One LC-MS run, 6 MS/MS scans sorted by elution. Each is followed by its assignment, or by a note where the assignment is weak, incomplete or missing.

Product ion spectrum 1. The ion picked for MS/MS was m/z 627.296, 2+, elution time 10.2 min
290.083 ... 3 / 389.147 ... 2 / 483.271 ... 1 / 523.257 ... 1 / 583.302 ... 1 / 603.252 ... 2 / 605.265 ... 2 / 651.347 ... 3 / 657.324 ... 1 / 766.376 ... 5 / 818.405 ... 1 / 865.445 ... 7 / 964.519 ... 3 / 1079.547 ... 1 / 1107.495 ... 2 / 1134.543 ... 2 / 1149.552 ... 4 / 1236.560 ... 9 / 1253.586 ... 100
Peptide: C[Propionamide]DVVDKNFDK
ID confidence: 0.90
Competing matches: none close
Monoisotopic mass: 1252.5758 Da | Precursor neutral mass: 1252.577 Da
Peak labels:
290.083,b2+
389.147,b3+
523.257,y4+
603.252,b5+
651.347,y5+
766.376,y6+
865.445,y7+
964.519,y8+
1079.547,y9+
1107.495,b9+
1253.586,precursor+

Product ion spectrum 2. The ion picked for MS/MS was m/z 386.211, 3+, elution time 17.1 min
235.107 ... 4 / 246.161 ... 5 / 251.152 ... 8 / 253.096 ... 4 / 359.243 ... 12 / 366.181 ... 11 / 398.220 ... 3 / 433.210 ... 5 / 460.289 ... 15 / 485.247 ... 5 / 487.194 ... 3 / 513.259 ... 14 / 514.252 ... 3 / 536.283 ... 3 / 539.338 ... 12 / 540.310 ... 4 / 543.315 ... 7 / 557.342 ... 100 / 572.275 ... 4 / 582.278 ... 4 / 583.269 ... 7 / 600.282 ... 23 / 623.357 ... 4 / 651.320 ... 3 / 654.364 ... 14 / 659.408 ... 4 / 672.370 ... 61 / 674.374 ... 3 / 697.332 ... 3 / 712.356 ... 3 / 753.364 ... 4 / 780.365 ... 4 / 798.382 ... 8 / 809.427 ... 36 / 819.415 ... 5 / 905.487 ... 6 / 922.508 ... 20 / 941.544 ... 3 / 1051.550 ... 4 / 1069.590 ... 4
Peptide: SFLHDPTIAR
ID confidence: 0.99
Competing matches: none close
Monoisotopic mass: 1155.6037 Da | Source protein: ATP synthase F1, delta subunit (AM587_10004039, W2HKT2) | Precursor neutral mass: 1155.611 Da
Peak labels:
235.107,b2+
251.152,internal LH
253.096,internal HD
359.243,y3+
366.181,internal LHD
398.220,internal FLH
460.289,y4+
485.247,b4+
539.338,y5-H2O+
540.310,y5-NH3+
557.342,y5+
582.278,b5-H2O+
600.282,b5+
654.364,y6-H2O+
672.370,y6+
697.332,b6+
780.365,b7-H2O+
798.382,b7+
809.427,y7+
905.487,y8-NH3+
922.508,y8+
1051.550,y9-H2O+
1069.590,y9+

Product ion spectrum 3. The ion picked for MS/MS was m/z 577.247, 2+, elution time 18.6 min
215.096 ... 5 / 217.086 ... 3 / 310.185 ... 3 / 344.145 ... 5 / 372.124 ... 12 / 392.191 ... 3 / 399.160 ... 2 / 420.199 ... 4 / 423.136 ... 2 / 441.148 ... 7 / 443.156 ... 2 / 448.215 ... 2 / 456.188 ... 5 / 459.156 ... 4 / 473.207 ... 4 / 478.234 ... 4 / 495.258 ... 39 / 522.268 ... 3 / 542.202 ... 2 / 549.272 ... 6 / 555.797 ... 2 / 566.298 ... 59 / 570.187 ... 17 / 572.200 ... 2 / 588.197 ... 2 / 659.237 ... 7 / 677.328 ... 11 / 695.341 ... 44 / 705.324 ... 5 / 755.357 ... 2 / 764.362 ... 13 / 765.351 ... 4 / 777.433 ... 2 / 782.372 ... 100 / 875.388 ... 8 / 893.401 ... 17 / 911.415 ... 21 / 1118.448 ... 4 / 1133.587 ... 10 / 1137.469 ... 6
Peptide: C[Pyro-carbamidomethyl]VESEAGQYK
ID confidence: 0.75
Competing matches: none close
Precursor neutral mass: 1152.479 Da
Peak labels:
372.124,b3+
441.148,b4-H2O+
459.156,b4+
478.234,y4-NH3+
495.258,y4+
549.272,y5-NH3+
566.298,y5+
570.187,b5-H2O+
588.197,b5+
659.237,b6+
677.328,y6-H2O+
695.341,y6+
764.362,y7-H2O+
765.351,y7-NH3+
782.372,y7+
893.401,y8-H2O+
911.415,y8+

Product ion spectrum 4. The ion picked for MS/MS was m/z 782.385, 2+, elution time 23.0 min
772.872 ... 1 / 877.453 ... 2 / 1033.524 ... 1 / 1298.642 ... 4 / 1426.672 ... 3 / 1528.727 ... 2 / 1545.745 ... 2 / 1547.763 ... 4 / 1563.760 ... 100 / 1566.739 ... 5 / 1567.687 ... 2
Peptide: HQGPLSSFDYASVR
ID confidence: 0.60
Competing matches: none close
Precursor neutral mass: 1562.755 Da
Peak labels:
1298.642,y12+
1426.672,y13+
1563.760,precursor+

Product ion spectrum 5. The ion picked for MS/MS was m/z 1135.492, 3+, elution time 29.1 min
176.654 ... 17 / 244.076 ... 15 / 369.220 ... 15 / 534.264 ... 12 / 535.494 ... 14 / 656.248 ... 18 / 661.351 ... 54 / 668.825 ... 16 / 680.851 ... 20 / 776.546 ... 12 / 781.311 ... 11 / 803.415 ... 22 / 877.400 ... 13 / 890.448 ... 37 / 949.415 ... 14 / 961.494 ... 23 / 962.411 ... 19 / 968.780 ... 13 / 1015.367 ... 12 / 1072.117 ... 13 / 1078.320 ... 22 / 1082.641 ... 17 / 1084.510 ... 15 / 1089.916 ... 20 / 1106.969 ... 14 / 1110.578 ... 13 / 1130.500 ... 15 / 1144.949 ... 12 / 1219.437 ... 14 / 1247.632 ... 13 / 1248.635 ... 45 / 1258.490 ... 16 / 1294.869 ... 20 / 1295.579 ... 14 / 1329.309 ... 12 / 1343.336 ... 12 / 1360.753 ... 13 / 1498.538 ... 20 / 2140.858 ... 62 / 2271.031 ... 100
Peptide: TNEDANGNPC[Carbamidomethyl]YVC[Carbamidomethyl]DAC[Carbamidomethyl]TTIGTQASAAATQVDK as its M+1 isotope
ID confidence: 0.25
Competing matches: TNEDAN[Deamidated]GNPC[Carbamidomethyl]YVC[Carbamidomethyl]DAC[Carbamidomethyl]TTIGTQASAAATQVDK (0.25); TN[Deamidated]EDANGNPC[Carbamidomethyl]YVC[Carbamidomethyl]DAC[Carbamidomethyl]TTIGTQASAAATQVDK (0.05)
Precursor neutral mass: 3403.454 Da (M+1 peak)
Peak labels, assuming the first:
661.351,y6+
680.851,y14++
803.415,y8+
890.448,y9+
961.494,y10+
1084.510,y21++
1219.437,b11-NH3+
1247.632,y13+
1248.635,y13+ isotope

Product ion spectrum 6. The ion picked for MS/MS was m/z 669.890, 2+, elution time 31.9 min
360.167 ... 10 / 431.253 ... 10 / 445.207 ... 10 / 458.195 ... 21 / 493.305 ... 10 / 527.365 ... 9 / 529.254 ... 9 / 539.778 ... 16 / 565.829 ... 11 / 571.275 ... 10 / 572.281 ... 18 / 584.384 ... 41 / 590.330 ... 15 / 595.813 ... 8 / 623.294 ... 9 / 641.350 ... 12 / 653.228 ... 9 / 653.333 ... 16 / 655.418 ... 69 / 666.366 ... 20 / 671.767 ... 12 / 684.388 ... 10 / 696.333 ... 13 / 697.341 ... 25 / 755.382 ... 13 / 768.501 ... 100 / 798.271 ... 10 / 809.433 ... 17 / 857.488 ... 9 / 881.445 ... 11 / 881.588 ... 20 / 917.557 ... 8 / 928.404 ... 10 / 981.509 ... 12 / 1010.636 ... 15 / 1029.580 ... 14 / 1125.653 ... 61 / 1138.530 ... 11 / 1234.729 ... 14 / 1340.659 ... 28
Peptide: NVN[Deamidated]EIIAPALVGK
ID confidence: 0.95
Competing matches: none close
Monoisotopic mass: 1337.7555 Da | Precursor neutral mass: 1337.765 Da
Peak labels:
458.195,b4+
571.275,b5+
584.384,y6+
655.418,y7+
755.382,b7+
768.501,y8+
881.588,y9+
1010.636,y10+
1125.653,y11+

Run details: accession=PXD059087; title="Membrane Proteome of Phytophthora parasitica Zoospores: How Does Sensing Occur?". The sample originates from Phytophthora nicotianae. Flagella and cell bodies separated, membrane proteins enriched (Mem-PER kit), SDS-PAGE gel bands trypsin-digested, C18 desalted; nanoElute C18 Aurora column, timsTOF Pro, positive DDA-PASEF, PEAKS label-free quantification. Sample conditions: material: zoospore flagella membrane fraction; time: zoospore stage; medium: V8 liquid medium, then 2% water agar for 7 days, zoospores released in water; extract: membrane-enriched (Mem-PER), SDS-PAGE gel band in-gel tryptic digest. Digested with trypsin. Run on timsTOF Pro.